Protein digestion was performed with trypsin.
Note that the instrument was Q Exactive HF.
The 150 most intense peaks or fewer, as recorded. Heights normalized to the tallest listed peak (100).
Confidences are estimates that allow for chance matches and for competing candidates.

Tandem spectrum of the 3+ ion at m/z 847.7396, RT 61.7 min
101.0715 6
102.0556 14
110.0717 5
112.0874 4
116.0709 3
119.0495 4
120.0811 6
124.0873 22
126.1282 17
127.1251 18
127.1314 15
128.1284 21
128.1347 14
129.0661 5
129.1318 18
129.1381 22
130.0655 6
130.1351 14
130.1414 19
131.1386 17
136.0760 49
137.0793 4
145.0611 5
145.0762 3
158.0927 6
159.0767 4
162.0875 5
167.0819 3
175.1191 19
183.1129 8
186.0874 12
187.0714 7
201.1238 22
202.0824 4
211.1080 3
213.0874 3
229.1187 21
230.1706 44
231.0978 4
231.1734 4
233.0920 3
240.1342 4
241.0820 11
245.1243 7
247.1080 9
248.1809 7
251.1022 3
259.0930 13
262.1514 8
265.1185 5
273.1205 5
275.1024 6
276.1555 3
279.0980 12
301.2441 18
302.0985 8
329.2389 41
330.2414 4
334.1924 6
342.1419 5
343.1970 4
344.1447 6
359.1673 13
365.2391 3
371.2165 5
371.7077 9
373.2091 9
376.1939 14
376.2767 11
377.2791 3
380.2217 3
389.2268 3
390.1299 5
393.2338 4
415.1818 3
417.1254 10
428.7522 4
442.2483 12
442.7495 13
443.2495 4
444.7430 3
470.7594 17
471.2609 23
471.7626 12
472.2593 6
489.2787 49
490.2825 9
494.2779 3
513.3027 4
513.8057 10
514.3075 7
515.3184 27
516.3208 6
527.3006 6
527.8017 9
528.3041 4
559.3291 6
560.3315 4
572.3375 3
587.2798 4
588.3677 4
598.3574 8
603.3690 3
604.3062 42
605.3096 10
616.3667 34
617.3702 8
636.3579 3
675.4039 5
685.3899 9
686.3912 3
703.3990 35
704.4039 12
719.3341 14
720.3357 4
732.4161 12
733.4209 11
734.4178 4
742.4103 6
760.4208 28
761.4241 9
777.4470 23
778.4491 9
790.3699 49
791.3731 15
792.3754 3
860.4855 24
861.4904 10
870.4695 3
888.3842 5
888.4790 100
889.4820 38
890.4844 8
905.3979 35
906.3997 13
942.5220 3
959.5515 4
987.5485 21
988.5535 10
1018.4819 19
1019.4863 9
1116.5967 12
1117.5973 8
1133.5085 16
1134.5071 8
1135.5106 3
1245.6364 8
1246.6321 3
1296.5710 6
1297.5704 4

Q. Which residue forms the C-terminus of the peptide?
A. R, arginine.

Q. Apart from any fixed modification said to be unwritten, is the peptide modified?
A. Reportable modification: yes; a TMT 6/10/11-plex tag on the N-terminus.

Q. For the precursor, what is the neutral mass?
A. The value is 2540.197 Da, the product of (m/z − 1.00728) and 3.

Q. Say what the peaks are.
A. 888.48 = b6, 136.08 = imm. Y, 489.28 = y4, 790.37 = y7, 230.17 = intact tag, 604.31 = y5, 329.24 = b1, 889.48 = b6 isotope, 905.40 = y8, 703.40 = b4, 616.37 = b3, 760.42 = b5, 515.32 = b2, 860.49 = a6, 201.12 = int(VE-CO), 129.14 = reporter, 987.55 = b7, 229.12 = int(VE), 128.13 = reporter, 175.12 = y1, 1018.48 = y9, 130.14 = reporter, 129.13 = reporter, 127.13 = reporter, 301.24 = a1, 126.13 = reporter, 131.14 = reporter, 1133.51 = y10, 127.13 = reporter, 791.37 = y7 isotope, 719.33 = y6, 128.13 = reporter, 376.19 = y3, 130.14 = reporter, 102.06 = imm. E, 259.09 = int(EE), 359.17 = y3-NH3, 906.40 = y8 isotope, 186.09 = int(GQ), 704.40 = b4 isotope, 279.10 = int(YD), 1116.60 = b8, 241.08 = int(EE-H2O), 861.49 = a6 isotope, 605.31 = y5 isotope, 988.55 = b7 isotope, 417.13 = int(DADD), 685.39 = b4-H2O, 1019.49 = y9 isotope, 490.28 = y4 isotope, 761.42 = b5 isotope, 262.15 = y2, 617.37 = b3 isotope, 890.48 = b6 2nd isotope, 1117.60 = b8 isotope, 302.10 = int(DAD), 1245.64 = b9, 598.36 = b3-H2O, 1134.51 = y10 isotope, 187.07 = int(DA), 245.12 = y2-NH3, 1296.57 = y11, 158.09 = y1-NH3, 344.14 = int(DLD), 742.41 = b5-H2O, 101.07 = imm. Q, 516.32 = b2 isotope, 273.12 = int(SGQ), 145.06 = int(SG), 675.40 = a4, 330.24 = b1 isotope, 137.08 = imm. Y isotope, 202.08 = int(NS), 720.34 = y6 isotope, 159.08 = int(DA-CO), 231.17 = intact tag isotope, 112.09 = imm. R-NH3, 959.55 = a7, 231.10 = int(EE-CO), 1297.57 = y11 isotope, 588.37 = a3, 587.28 = y5-NH3, 1135.51 = y10 2nd isotope, 1246.63 = b9 isotope, 251.10 = int(YD-CO), 415.18 = int(DLDA), 792.38 = y7 2nd isotope, 211.11 = int(VE-H2O), 870.47 = b6-H2O, 686.39 = b4-H2O isotope

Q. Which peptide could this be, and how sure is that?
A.
#1 (tmt)-VWTSGQVEEYDLDADDINSR, probability 0.99

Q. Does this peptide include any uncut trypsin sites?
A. It has none.

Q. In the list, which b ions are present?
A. b1, b2, b3, b4, b5, b6, b7, b8 and b9.

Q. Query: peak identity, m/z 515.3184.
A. Assignment for m/z 515.3184: b2, i.e. the first 2 residues (VW), charge 1+.